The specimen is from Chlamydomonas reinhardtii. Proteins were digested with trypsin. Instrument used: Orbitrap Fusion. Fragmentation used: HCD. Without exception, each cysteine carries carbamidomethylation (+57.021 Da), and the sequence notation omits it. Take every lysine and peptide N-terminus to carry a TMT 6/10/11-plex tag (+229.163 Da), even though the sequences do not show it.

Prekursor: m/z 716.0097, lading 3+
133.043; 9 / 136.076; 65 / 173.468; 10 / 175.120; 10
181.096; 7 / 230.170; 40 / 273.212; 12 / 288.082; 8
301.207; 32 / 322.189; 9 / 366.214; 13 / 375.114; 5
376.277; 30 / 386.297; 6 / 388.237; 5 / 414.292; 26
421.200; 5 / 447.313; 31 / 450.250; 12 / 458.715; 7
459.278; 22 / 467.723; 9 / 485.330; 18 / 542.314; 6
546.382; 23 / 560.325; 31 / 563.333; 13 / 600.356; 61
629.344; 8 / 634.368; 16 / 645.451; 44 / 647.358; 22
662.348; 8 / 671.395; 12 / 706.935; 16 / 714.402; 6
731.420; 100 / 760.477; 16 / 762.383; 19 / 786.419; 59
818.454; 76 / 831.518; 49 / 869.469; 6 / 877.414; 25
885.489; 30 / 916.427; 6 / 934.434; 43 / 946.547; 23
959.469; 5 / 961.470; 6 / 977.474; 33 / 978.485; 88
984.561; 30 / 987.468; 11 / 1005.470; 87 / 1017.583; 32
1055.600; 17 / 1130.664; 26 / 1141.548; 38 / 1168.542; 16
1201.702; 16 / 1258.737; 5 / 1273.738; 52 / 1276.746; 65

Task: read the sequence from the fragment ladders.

The precursor, m/z 716.0097 with charge state 3+, has neutral mass 2145.007 Da.

y ladder (C-terminus first), start = water + proton (19.018):
y1 175.120: +156.102 = R
y2 322.189: +147.069 = F
y3 450.250: +128.061 = Q
y4 563.333: +113.083 = L/I
y5 634.368: +71.035 = A
y6 731.420: +97.052 = P
y7 818.454: +87.034 = S
y8 978.485: +160.031 = C(+57.02)
y9 1141.548: +163.063 = Y
Step from the last y ion to MH+: 1004.47 = unidentified residues

Beginning at a proton (1.007), read the b ions from the N-terminus:
b2 388.237: +387.230 = possibly A + S, or G + T, after taking off the terminal +229.16 (order not shown)
b3 459.278: +71.041 = A
b4 560.325: +101.047 = T
b5 647.358: +87.033 = S
b6 762.383: +115.025 = perhaps D
b7 877.414: +115.031 = D
b8 934.434: +57.020 = G
b9 1005.470: +71.036 = A
b10 1168.542: +163.072 = Y

Result: <gap 387.230>ATS<gap 115.025>DGAYCSPALQFR, incomplete where a mass is shown. Read L as L or I.

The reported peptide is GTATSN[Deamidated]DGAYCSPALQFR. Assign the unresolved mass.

387.230 Da is [TMT6plex]-GT, whose residues add up to 387.232.
115.025 Da is N[Deamidated], whose residues add up to 115.027.
Total: 2145.000 Da calculated, 2145.007 Da from the precursor.

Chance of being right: 0.99
Peak assignments: 133.043 immonium C(cam), 136.076 immonium Y, 175.120 y1, 230.170 cleaved tag, 288.082 internal N[Deamidated]DG, 322.189 y2, 366.214 y6^2+, 375.114 internal SN[Deamidated]DG, 388.237 b2, 450.250 y3, 459.278 b3, 542.314 b4-H2O, 560.325 b4, 563.333 y4, 629.344 b5-H2O, 634.368 y5, 647.358 b5, 714.402 y6-NH3, 731.420 y6, 762.383 b6, 818.454 y7, 877.414 b7, 916.427 b8-H2O, 934.434 b8, 961.470 y8-NH3, 977.474 a9, 978.485 y8, 987.468 b9-H2O, 1005.470 b9, 1141.548 y9, 1168.542 b10